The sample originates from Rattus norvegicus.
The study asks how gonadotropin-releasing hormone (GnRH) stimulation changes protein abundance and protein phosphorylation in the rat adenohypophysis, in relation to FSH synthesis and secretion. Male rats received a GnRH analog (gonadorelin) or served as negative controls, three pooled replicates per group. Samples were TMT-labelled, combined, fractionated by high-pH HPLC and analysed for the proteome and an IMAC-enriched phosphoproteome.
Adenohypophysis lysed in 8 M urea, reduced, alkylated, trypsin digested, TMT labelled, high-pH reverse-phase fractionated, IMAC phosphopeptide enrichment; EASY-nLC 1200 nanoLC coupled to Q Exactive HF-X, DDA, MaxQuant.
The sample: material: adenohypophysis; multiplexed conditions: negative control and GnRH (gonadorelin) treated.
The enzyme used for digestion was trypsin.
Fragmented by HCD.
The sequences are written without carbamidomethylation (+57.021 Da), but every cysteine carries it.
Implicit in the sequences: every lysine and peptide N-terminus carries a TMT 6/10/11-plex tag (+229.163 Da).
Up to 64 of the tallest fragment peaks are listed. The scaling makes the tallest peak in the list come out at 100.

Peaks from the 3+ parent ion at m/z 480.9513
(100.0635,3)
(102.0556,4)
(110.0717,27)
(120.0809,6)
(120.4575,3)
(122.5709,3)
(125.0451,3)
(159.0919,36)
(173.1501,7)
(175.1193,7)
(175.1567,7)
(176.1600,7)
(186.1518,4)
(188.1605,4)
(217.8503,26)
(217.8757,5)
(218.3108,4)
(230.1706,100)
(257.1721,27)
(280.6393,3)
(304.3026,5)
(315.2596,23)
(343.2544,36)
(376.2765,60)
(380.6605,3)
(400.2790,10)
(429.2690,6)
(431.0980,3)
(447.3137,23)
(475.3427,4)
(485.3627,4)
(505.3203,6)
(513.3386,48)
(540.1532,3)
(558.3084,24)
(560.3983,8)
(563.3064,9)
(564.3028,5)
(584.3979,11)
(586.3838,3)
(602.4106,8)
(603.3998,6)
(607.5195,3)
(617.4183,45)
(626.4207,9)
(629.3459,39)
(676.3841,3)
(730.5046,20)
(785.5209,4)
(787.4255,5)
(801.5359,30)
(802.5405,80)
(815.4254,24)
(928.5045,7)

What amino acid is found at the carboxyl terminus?
It is lysine (K).

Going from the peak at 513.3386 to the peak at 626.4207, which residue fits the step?
The interval measures 113.0821 and matches leucine or isoleucine (L/I), residue mass 113.0841.

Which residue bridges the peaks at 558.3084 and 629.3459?
Between the peaks lies a gap of 71.0375, matching alanine (A), for which the residue mass is 71.0371.

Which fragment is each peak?
376.28,y1
513.34,y2
257.17,y2 2+
626.42,y3
429.27,b2
558.31,b3
629.35,b4
815.43,b5
928.50,b6
102.06,Imm-E
110.07,Imm-H
159.09,Imm-W
230.17,whole tag

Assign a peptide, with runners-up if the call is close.
QAEAWLHK
Estimated confidence: 99%

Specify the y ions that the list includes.
y1, y2 and y3.

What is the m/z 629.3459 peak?
The identity of the m/z 629.3459 peak is b4: the first 4 residues (QAEA), charge 1+.

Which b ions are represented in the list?
b2, b3, b4, b5 and b6.

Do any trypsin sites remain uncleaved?
No site was missed.